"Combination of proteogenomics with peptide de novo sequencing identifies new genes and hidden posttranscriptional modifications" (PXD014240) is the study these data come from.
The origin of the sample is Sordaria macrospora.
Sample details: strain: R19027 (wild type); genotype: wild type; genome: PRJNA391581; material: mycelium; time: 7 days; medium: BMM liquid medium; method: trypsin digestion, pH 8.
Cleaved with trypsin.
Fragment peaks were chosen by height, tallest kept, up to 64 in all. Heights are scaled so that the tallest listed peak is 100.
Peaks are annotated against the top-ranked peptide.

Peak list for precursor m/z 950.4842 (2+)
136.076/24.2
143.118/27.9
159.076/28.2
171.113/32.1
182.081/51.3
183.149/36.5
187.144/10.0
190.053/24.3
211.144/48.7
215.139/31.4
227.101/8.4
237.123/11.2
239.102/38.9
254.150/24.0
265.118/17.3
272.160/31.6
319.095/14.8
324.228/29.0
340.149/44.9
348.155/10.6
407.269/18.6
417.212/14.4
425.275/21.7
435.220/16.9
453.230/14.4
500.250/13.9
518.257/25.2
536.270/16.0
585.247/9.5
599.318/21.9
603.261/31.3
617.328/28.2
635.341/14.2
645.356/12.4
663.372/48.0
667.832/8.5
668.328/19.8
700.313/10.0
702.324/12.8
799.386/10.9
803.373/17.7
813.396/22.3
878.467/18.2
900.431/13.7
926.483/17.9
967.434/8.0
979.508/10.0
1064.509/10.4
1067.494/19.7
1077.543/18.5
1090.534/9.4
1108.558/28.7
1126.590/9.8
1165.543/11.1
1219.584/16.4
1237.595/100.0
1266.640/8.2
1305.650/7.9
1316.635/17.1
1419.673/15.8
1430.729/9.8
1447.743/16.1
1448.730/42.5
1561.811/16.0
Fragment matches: 182.081 (y1) | 239.102 (y2) | 340.149 (y3) | 453.230 (y4) | 663.372 (y6) | 171.113 (b2) | 272.160 (b3) | 435.220 (b4) | 536.270 (b5) | 635.341 (b6) | 878.467 (b8) | 979.508 (b9) | 1108.558 (b10) | 1237.595 (b11) | 667.832 (b12^2+) | 1447.743 (b13) | 645.356 (y6-H2O) | 1448.730 (y13-NH3) | 254.150 (b3-H2O) | 417.212 (b4-H2O) | 518.257 (b5-H2O) | 617.328 (b6-H2O) | 1090.534 (b10-H2O) | 1219.584 (b11-H2O) | 1316.635 (b12-H2O) | 143.118 (a2) | 159.076 (internal-TG) | 183.149 (internal-PL-CO) | 187.144 (internal-LT-CO) | 211.144 (internal-PL) | 215.139 (internal-LT) | 227.101 (internal-EP) | 237.123 (internal-TY-CO) | 265.118 (internal-TY) | 324.228 (internal-PLL) | 425.275 (internal-PLLT) | 136.076 (Y immonium)
Putative IDs:
1. AVTYTVKDTEEPLLTGY (high)
Modified residues: none
Precursor mass error: +1.3 ppm
Share of listed intensity explained: 71%
Bond coverage: 14 of 16
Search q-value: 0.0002
Precursor neutral mass: 1898.954 Da
Stretches of unproven order: A1-V2, K7-D8